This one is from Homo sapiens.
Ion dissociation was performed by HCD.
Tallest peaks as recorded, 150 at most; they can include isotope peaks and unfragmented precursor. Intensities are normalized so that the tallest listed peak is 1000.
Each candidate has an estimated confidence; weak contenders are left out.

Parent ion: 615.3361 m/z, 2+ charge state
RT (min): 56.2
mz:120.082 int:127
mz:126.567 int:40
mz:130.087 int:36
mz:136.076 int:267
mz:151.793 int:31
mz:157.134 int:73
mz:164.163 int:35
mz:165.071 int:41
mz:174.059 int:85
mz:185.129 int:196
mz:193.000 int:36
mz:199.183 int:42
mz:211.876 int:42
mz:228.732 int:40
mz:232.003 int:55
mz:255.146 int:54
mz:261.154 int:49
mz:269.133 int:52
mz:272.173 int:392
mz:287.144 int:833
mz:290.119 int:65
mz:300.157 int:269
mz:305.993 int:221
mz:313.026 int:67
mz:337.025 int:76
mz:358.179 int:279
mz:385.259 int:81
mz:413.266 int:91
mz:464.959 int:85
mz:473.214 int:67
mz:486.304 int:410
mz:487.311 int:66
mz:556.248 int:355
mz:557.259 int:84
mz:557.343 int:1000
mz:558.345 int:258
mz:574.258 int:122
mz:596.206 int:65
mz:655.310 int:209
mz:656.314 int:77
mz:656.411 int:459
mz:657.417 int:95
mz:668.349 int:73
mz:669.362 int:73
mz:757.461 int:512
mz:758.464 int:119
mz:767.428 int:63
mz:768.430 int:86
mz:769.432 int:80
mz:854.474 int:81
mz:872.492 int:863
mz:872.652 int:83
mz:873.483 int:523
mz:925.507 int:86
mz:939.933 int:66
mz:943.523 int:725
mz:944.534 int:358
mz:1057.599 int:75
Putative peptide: [Acetyl]-MLADTVATLPR
Assignment confidence: secure
Other possibilities: none
Modified residues: acetylation on the N-terminus; Elemental formula: C53H92N14O17S; Calculated monoisotopic mass: 1228.6486 Da; Bonds covered: 9 of 10; Taxon: Homo sapiens; Neutral mass: 1228.658 Da
Peak labels: 272.173 = y2; 385.259 = y3; 486.304 = y4; 557.343 = y5; 656.411 = y6; 757.461 = y7; 872.492 = y8; 943.523 = y9; 174.059 = b1; 287.144 = b2; 358.179 = b3; 473.214 = b4; 574.258 = b5; 255.146 = y2-NH3; 854.474 = y8-H2O; 925.507 = y9-H2O; 269.133 = b2-H2O; 556.248 = b5-H2O; 655.310 = b6-H2O; 157.134 = int. LA-CO; 185.129 = int. LA; 300.157 = int. LAD; 487.311 = y4 isotope; 558.345 = y5 isotope; 656.314 = b6-H2O isotope; 657.417 = y6 isotope; 758.464 = y7 isotope; 944.534 = y9 isotope